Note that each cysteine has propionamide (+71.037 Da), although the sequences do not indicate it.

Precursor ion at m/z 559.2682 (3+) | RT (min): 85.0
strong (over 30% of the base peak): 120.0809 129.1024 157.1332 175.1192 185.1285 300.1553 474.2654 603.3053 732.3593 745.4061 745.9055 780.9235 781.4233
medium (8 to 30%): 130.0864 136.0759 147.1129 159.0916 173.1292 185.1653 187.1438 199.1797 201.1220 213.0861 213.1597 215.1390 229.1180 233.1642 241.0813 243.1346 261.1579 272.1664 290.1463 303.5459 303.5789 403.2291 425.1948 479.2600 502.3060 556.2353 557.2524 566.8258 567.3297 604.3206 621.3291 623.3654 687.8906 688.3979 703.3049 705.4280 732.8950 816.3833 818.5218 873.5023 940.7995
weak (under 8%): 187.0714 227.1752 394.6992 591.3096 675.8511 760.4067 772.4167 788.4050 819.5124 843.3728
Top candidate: CLHMFLQEEAIDR (confidence 0.99)
PTMs: only the fixed ones | Chemical formula: C72H114N20O22S2 | Error: -1.8 ppm | Explained intensity: 29% | Cleavages seen: 10 of 12 | From protein: Sorting nexin 12 (SNX12, A0AAA9TKA1) | Residues: 141-153
Annotation: imm. F at 120.0809, y1 at 175.1192, y2 at 290.1463, int. AID at 300.1553, y3 at 403.2291, b3 at 425.1948, y4 at 474.2654, b4 at 556.2353, y5 at 603.3053, b5 at 703.3049, y6 at 732.3593, b6 at 816.3833, y7-NH3 at 843.3728

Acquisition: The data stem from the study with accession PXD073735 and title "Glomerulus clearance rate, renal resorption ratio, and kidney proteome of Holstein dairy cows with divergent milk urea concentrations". Species sampled: Bos taurus. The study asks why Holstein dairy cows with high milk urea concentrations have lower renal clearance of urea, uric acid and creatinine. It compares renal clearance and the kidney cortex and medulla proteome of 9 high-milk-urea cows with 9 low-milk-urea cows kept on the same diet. Sample details: strain: German Holstein; material: kidney cortex and medulla; medium: total mixed ration, 15% crude protein. The protease used was trypsin. Mass spectrometer: Q Exactive HF.